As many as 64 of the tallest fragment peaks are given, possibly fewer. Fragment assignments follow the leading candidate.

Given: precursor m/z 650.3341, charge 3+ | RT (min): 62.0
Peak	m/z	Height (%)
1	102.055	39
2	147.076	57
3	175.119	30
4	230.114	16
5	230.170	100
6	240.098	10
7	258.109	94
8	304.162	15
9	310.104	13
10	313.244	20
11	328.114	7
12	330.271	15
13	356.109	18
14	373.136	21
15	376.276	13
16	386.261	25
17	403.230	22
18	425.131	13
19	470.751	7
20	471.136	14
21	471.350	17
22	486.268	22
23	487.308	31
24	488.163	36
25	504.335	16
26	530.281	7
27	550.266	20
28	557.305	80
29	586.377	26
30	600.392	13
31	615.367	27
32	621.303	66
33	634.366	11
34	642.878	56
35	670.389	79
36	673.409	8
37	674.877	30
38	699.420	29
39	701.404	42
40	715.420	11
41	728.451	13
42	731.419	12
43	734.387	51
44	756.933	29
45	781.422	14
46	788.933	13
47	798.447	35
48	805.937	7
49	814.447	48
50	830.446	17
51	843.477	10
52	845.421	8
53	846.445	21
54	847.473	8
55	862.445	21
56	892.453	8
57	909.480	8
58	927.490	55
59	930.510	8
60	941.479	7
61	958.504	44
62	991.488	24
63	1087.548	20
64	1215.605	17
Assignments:
102.055: imm E
175.119: y(1)
230.170: tag ion
304.162: y(2)
403.230: y(3)
470.751: b(6)-H2O²⁺
486.268: y(4)-CH4SO
530.281: b(3)
550.266: y(4)
557.305: y(5)-CH4SO
621.303: y(5)
670.389: y(6)-CH4SO
734.387: y(6)
798.447: y(7)-CH4SO
845.421: y(7)-NH3
862.445: y(7)
927.490: y(8)-CH4SO
930.510: a(6)
941.479: b(6)-NH3
958.504: b(6)
991.488: y(8)
1087.548: b(7)
1215.605: b(8)
Proposed sequence: [+229.1629]-GQDDLK[+72.0211]EQLAM[+15.9949]VER
Est. probability: 75%
Precursor neutral mass: 1947.980 Da

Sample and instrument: Species of origin: Mus musculus. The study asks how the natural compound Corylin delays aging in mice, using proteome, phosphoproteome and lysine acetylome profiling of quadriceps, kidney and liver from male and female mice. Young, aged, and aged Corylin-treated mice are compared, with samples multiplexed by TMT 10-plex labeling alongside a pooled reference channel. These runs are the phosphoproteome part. Protease for the digest: trypsin. What were the spectra measured on? Orbitrap Fusion Lumos.